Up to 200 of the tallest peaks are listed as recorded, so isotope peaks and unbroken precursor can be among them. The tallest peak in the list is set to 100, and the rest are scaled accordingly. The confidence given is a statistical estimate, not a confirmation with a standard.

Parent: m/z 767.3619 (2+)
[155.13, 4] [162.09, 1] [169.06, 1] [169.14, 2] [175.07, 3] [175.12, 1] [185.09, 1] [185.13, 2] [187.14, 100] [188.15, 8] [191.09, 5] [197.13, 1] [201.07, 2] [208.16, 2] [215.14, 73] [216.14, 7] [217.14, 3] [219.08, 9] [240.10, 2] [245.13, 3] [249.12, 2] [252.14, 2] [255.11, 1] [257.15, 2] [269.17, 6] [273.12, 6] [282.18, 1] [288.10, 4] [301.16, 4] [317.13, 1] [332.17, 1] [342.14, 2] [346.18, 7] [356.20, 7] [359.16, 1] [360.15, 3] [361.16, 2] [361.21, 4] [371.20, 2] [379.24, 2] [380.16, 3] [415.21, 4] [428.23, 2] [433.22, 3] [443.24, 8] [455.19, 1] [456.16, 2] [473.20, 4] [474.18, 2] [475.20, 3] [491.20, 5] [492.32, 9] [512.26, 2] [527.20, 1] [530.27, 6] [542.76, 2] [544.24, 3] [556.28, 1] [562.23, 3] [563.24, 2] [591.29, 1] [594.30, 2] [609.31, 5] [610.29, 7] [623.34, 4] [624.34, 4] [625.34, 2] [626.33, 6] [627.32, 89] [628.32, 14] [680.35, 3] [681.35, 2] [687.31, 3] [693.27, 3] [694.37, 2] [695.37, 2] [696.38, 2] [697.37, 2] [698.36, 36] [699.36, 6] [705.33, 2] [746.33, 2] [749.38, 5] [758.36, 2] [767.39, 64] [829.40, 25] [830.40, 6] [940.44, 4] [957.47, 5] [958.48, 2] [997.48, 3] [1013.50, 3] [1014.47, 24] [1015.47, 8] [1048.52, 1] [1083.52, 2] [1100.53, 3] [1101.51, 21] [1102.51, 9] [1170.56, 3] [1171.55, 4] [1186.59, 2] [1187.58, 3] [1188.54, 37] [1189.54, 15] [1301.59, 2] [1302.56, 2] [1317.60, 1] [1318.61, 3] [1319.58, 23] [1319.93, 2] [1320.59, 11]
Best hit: TLMSSGQMAPSSSNK[Label:13C(6)15N(2)]
Estimated confidence: 99%
Modified residues: a heavy SILAC label on K15 | Elemental formula: C54[13C]6H104N16[15N]2O24S2 | Calculated monoisotopic mass: 1532.7054 Da | Intensity explained: 76% | Bonds covered: 13 of 14 | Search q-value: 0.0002 | Measured neutral mass: 1532.709 Da
What each peak is: y1 at 155.13, y2 at 269.17, y3 at 356.20, y4 at 443.24, y5 at 530.27, y6 at 627.32, y7 at 698.36, y8 at 829.40, y8^2+ at 415.21, y9 at 957.47, y10 at 1014.47, y11 at 1101.51, y12 at 1188.54, y13 at 1319.58, b2 at 215.14, b3 at 346.18, b4 at 433.22, b7 at 705.33, y2-17 at 252.14, y5-18 at 512.26, y6-18 at 609.31, y6-17 at 610.29, y7-18 at 680.35, y9-17 at 940.44, y11-18 at 1083.52, y11-17^2+ at 542.76, y12-18 at 1170.56, y13-18 at 1301.59, y13-17 at 1302.56, b2-18 at 197.13, b7-18 at 687.31, a2 at 187.14, prec-18^2+ at 758.36, int. SS at 175.07, int. PS at 185.09, int. MS-28 at 191.09, int. MS-18 at 201.07, int. LM-28 at 217.14, int. MS at 219.08, int. LM at 245.13, int. SGQ at 273.12, int. GQM at 317.13, int. LMS at 332.17, int. SSGQ at 360.15, int. PSSSN at 473.20, a2 13C at 188.15, b2 13C at 216.14, y6 13C at 628.32, y7 13C at 699.36, y8 13C at 830.40, y9 13C at 958.48, y10 13C at 1015.47, y11 13C at 1102.51, y12 13C at 1189.54, y13 13C at 1320.59

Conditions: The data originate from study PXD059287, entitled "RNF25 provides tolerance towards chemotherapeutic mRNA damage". Source species: Homo sapiens. Recorded for this sample: strain: HAP1; material: cells; dose: 5 µM; time: 4 hours; extract: diGly (ubiquitin remnant) peptide enrichment. Proteins were subjected to digestion with trypsin. Instrument used: Q Exactive Plus. Fragmentation used: HCD.